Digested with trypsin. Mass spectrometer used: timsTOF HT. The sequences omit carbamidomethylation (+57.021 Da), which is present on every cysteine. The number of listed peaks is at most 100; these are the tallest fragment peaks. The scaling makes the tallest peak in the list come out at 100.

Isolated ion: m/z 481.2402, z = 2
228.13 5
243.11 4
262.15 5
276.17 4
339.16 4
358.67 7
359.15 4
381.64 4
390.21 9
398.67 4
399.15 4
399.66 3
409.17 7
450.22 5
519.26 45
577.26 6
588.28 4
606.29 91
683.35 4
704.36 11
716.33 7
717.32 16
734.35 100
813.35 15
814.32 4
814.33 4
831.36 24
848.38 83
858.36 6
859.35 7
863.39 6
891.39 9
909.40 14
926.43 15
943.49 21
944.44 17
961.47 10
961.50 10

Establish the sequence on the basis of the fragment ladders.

For precursor m/z 481.2402 and charge 2+: neutral mass 960.466 Da.

We read the y series from the C-terminus, starting from water plus a proton (19.018):
y2 262.15: +243.13 = a gap that fits D + K, or R + S (order open)
y3 390.21: +128.06 = Q
y4 519.26: +129.05 = E
y5 606.29: +87.03 = S
y6 734.35: +128.06 = Q
y7 848.38: +114.03 = N
Subtract the last y ion from the whole peptide (MH+): 113.09 = L/I

Reading, N- to C-terminus: LNQSEQ[243.13] (unresolved stretches are given as masses). Each L may be isoleucine.

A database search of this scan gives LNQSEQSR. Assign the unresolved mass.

- SR: calculated 243.133, observed 243.13
Its calculated mass is 960.462 Da, and the precursor gives 960.466.

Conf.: very strong
Fragment annotation: 262.15: y2, 390.21: y3, 519.26: y4, 606.29: y5, 734.35: y6, 848.38: y7, 228.13: b2, 588.28: y5-H2O, 716.33: y6-H2O, 717.32: y6-NH3, 358.67: y6-H2O++, 831.36: y7-NH3, 961.47: precursor, 243.11: internal-NQ